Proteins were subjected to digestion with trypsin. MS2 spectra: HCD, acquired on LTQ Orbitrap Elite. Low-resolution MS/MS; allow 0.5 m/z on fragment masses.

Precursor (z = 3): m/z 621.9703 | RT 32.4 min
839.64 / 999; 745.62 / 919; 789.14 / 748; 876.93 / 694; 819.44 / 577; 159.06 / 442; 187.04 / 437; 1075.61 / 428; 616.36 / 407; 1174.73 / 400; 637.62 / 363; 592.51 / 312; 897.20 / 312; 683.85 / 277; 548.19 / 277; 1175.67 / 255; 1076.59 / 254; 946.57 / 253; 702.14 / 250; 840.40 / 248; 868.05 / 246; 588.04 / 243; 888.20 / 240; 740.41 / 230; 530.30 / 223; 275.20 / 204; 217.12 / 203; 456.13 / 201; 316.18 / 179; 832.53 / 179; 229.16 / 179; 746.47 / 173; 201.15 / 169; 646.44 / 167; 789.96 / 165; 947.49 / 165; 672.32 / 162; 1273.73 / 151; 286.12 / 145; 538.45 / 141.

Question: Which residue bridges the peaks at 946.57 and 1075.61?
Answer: Here the gap is 129.04, a match for glutamate (E) with its residue mass of 129.04.

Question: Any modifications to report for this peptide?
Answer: No reportable modification.

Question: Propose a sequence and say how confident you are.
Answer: ADTSSEVVENWEEIKK (99%)

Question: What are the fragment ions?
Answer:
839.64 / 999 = y14++; 745.62 / 919 = y12++; 789.14 / 748 = y13++; 876.93 / 694 = unknown; 819.44 / 577 = unknown; 159.06 / 442 = imm. W; 187.04 / 437 = b2; 1075.61 / 428 = y8; 616.36 / 407 = p-H2O+++; 1174.73 / 400 = y9; 637.62 / 363 = y10++; 592.51 / 312 = unknown; 897.20 / 312 = y15++; 683.85 / 277 = unknown; 548.19 / 277 = unknown; 1175.67 / 255 = y9 13C; 1076.59 / 254 = y8 13C; 946.57 / 253 = y7; 702.14 / 250 = y11++; 840.40 / 248 = unknown; 868.05 / 246 = unknown; 588.04 / 243 = y9++; 888.20 / 240 = y15-H2O++; 740.41 / 230 = unknown; 530.30 / 223 = unknown; 275.20 / 204 = y2; 217.12 / 203 = unknown; 456.13 / 201 = unknown; 316.18 / 179 = unknown; 832.53 / 179 = y6; 229.16 / 179 = unknown; 746.47 / 173 = unknown; 201.15 / 169 = unknown; 646.44 / 167 = y5; 789.96 / 165 = unknown; 947.49 / 165 = y7 13C; 672.32 / 162 = b7-H2O; 1273.73 / 151 = y10; 286.12 / 145 = unknown; 538.45 / 141 = y8++.

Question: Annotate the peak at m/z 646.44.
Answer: m/z 646.44 = y5; the last 5 residues (EEIKK), charge 1+.

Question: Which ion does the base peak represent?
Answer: It is y14++ at m/z 839.64: the last 14 residues (TSSEVVENWEEIKK), charge 2+.

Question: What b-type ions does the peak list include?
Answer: b2.

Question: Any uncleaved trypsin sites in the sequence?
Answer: 1 missed: after K15.